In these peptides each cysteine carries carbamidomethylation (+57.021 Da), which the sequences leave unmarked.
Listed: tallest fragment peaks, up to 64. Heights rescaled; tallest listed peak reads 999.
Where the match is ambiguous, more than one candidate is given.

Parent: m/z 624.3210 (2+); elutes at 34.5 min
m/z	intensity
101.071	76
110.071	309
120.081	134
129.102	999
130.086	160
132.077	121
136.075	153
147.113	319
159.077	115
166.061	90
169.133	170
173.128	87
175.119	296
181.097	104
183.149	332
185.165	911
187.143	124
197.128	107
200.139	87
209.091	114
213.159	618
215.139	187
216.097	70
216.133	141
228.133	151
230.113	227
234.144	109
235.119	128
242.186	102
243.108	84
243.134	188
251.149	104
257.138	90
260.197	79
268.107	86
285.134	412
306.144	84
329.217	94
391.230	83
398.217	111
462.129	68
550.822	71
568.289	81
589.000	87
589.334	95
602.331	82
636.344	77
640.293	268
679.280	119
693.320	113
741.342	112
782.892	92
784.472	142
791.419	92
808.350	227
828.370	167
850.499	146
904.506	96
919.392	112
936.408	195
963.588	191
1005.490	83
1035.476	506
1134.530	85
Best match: IVVQDCGEIKS
P(correct): 0.99
Could also be: none found
Modified residues: only the fixed ones; Molecular formula: C52H90N14O19S; Monoisotopic mass: 1246.6227 Da; Error: +3.8 ppm; Intensity explained: 27%; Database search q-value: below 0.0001; Protein match: Peptidyl-prolyl cis-trans isomerase (100121594, A0A7M7G6B9); Location: 208-218; Species: Nasonia vitripennis; Neutral mass: 1246.627 Da
Fragment annotation: 234.144 y2 +KS, 693.320 y6, 808.350 y7 +D, 936.408 y8 +Q, 1035.476 y9 +V, 213.159 b2 +IV, 216.133 y2-H2O, 329.217 y3-H2O, 185.165 a2, 462.129 int DCGE, 101.071 imm(Q)

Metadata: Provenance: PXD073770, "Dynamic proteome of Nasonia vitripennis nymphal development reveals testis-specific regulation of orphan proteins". The sample was obtained from Nasonia vitripennis. The digesting enzyme was trypsin. MS used: Q Exactive HF.